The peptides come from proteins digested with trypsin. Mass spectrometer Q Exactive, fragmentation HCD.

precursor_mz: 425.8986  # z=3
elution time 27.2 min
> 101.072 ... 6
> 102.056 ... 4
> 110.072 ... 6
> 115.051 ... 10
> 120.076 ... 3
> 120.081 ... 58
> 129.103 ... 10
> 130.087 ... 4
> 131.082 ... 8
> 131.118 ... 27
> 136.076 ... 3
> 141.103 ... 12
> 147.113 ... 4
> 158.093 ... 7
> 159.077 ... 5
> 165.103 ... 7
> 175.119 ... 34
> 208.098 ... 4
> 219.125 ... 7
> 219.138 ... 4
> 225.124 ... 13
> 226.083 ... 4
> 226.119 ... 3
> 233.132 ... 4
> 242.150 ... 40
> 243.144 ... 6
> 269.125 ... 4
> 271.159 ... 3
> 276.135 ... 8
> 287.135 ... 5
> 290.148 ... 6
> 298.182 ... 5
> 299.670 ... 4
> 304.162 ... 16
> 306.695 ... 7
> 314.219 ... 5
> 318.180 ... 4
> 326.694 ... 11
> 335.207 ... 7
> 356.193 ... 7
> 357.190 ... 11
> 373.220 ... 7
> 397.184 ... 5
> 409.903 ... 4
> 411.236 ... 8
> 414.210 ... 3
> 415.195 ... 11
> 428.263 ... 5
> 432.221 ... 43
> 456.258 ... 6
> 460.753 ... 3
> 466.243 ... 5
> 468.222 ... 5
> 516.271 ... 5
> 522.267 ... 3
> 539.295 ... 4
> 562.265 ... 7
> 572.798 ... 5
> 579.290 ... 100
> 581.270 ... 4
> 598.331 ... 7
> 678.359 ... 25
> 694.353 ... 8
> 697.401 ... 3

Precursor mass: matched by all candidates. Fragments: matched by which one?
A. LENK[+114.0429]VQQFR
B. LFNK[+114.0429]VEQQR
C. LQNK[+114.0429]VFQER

C, which is LQNK[+114.0429]VFQER. Ion types: b and y; matched: 1 for A, 1 for B and 12 for C.

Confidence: 99%
Assigned peaks: 579.290 [y4]; 120.081 [imm. F]; 432.221 [y3]; 242.150 [b2]; 175.119 [y1]; 678.359 [y5]; 304.162 [y2]; 225.124 [b2-NH3]; 415.195 [y3-NH3]; 357.190 [int. NK[+114.0429]]; 276.135 [int. FQ]; 158.093 [y1-NH3]; 598.331 [b4]; 562.265 [y4-NH3]; 356.193 [b3]; 101.072 [imm. Q]; 290.148 [y4^2+]; 456.258 [int. NK[+114.0429]V]; 572.798 [y8-H2O^2+]; 287.135 [y2-NH3]; 299.670 [b4^2+]; 208.098 [y3-NH3^2+]; 102.056 [imm. E]; 414.210 [y3-H2O]; 697.401 [b5]; 460.753 [y6^2+]